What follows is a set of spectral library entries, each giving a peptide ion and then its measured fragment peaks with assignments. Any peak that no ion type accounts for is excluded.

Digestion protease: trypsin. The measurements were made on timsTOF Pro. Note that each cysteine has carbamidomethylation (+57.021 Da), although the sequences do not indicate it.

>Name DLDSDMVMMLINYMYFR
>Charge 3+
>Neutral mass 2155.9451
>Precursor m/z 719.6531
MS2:
358.216,48 [internal MLI]
391.195,87 [internal INY]
433.176,61 [internal SDMV]
449.131,119 [internal DSDM]
477.183,80 [internal DMVM]
485.250,291 [y3]
546.202,135 [b5]
616.288,472 [y4]
659.235,89 [b6-H2O]
677.241,368 [b6]
748.317,95 [a7]
776.312,559 [b7]
779.353,449 [y5]
889.337,147 [b8-H2O]
893.394,999 [y6]
907.350,288 [b8]
989.451,93 [y7-NH3]
1006.480,551 [y7]
1020.377,62 [b9-H2O]
1038.386,68 [b9]
1119.565,196 [y8]
1264.547,58 [b11]
1381.641,56 [y10]
Probability correct: 0.99